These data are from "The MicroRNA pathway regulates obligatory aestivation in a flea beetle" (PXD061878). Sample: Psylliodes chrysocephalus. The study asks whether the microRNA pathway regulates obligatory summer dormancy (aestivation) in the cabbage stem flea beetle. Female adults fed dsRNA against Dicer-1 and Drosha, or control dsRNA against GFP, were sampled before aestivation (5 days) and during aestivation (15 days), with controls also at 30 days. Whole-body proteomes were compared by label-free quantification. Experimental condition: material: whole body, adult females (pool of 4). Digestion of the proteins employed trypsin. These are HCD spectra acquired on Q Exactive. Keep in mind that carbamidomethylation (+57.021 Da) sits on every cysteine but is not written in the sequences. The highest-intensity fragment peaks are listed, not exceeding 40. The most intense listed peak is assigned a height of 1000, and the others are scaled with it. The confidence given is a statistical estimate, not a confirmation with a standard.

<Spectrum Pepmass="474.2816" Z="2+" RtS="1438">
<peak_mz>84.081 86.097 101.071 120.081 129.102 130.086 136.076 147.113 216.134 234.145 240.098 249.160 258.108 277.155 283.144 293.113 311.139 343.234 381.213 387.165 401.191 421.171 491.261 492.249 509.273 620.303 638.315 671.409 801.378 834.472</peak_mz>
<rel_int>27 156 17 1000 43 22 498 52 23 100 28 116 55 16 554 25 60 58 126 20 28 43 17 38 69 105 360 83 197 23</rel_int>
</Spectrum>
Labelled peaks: y1 +K 147.113 | y3 +PV 343.234 | y7 671.409 | y8 +Y 834.472 | b2 +IY 277.155 | y1-H2O 129.102 | y1-NH3 130.086 | a2 249.160 | immonium K-NH3 84.081 | immonium L/I 86.097 | immonium Y 136.076
What it could be: {"IYGAVTPVK": 0.65, "LYGAVTPVK": 0.35}
Mass alone cannot separate the I and L versions.
Further peaks fit a co-eluting peptide: FYEQFSK (2+), giving y2 234.145 | b2 311.139 | y3 381.213 | y4 509.273 | y5 638.315 | y6 801.378